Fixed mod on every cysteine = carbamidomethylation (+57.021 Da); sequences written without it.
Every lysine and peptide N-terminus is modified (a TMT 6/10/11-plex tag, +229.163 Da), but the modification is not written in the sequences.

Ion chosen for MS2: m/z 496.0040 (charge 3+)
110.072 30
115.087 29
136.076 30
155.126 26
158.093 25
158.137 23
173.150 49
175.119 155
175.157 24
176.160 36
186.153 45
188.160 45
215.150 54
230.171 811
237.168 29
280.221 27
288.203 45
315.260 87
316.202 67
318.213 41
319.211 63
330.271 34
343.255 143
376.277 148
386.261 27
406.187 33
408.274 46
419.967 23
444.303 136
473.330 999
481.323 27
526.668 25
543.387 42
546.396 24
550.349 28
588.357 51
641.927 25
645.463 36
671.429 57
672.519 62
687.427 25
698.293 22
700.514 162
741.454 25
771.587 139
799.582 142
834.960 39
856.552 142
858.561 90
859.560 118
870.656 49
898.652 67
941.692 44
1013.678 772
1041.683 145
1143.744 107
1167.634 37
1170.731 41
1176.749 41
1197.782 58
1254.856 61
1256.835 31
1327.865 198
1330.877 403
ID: IKVVDPK
Confidence: firm, 99%
Alternative assignments: none
Modifications: only the fixed ones; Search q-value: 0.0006; Source protein: NHL repeat-containing protein 2 (NHLRC2, Q8NBF2); Residues: 499-505; Taxon: Homo sapiens; Measured neutral mass: 1484.990 Da
Peaks accounted for: 230.171 (whole tag) | 237.168 (y(2)²⁺) | 315.260 (a(1)) | 343.255 (b(1)) | 376.277 (y(1)) | 473.330 (y(2)) | 588.357 (y(3)) | 671.429 (int. KVVD) | 672.519 (a(2)) | 687.427 (y(4)) | 700.514 (b(2)) | 771.587 (a(3)) | 799.582 (b(3)) | 870.656 (a(4)) | 898.652 (b(4)) | 1013.678 (b(5)) | 1143.744 (y(6))

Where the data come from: Organism of origin: Homo sapiens. Recorded for this sample: strain: iPSC line with NKX2-1 GFP and SFTPC tdTomato reporters; material: iPSC-derived alveolar epithelial type 2 cells; genotype: doxycycline-inducible KRAS G12D in AAVS1; extract: whole proteome; tmt mix: doxycycline vs vehicle. Proteins were proteolysed with trypsin. Mass spectrometer used: Q Exactive HF-X. Note that fragments of known charge are reported as if singly charged.